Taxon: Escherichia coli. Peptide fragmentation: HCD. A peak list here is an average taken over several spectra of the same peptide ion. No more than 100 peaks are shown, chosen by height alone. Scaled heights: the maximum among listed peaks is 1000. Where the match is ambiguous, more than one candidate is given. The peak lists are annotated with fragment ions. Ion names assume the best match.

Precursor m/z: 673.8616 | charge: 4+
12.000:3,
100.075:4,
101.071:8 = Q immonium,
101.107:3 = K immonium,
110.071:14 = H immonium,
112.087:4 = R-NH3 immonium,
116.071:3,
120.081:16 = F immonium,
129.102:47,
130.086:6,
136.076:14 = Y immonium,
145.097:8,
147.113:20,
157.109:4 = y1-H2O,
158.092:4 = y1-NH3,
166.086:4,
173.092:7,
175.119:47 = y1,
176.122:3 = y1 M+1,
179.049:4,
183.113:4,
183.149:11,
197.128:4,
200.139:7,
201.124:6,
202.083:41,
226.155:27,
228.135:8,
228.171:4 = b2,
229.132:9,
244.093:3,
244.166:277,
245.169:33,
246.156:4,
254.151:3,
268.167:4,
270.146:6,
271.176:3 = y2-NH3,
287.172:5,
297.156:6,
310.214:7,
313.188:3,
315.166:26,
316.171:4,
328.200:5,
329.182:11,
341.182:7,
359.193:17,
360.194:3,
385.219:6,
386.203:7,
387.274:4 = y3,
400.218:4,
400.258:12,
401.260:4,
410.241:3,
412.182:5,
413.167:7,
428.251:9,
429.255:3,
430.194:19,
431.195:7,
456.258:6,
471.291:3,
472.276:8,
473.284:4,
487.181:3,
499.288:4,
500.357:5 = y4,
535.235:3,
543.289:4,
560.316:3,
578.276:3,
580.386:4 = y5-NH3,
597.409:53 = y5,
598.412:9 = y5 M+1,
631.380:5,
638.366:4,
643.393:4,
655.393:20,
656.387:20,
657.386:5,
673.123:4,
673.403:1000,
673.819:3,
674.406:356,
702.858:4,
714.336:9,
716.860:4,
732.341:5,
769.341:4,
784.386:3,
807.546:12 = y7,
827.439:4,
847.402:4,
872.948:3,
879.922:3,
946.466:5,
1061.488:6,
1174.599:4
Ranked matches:
#1 VKNGENALAFYSHYYQPLPLVLR [probable]
Formula: C127H190N32O33
Calculated monoisotopic mass: 2691.4173 Da
Source protein: Bifunctional aspartokinase/homoserine dehydrogenase 1 (thrA, P00561)
Organism: Escherichia coli